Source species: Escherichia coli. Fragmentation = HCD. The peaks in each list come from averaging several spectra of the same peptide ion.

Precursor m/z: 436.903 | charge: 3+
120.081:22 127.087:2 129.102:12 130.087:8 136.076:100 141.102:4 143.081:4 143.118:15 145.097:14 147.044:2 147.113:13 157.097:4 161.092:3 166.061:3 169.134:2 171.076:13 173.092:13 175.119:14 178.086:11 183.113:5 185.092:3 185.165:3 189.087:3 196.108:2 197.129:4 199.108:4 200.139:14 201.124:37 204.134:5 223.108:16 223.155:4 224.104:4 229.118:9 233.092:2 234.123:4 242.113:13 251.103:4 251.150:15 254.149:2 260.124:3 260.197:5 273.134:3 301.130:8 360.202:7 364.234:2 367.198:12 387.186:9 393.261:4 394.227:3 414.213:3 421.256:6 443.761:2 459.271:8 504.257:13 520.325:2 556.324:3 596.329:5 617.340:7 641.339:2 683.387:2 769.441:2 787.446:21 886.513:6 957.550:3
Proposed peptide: YSTAVGLLHYGK
Match probability: 99%
Modified residues: none; Elemental formula: C61H93N15O17; Calculated mass: 1307.6874 Da; Backbone bonds with an ion: 9 of 11; Source protein: Cell division protein FtsA (ftsA, P0ABH0); Protein positions: 376-387
Peak annotations: 147.113 = y1+; 204.134 = y2+; 367.198 = y3+; 504.257 = y4+; 617.340 = y5+; 787.446 = y7+; 394.227 = y7++; 886.513 = y8+; 443.761 = y8++; 957.550 = y9+; 251.103 = b2+; 129.102 = y1-H2O+; 130.087 = y1-NH3+; 233.092 = b2-H2O+; 223.108 = a2+; 242.113 = internal-STA-H2O; 260.124 = internal-STA; 364.234 = internal-LLH; 414.213 = internal-LHY; 421.256 = internal-GLLH; 136.076 = Imm-Y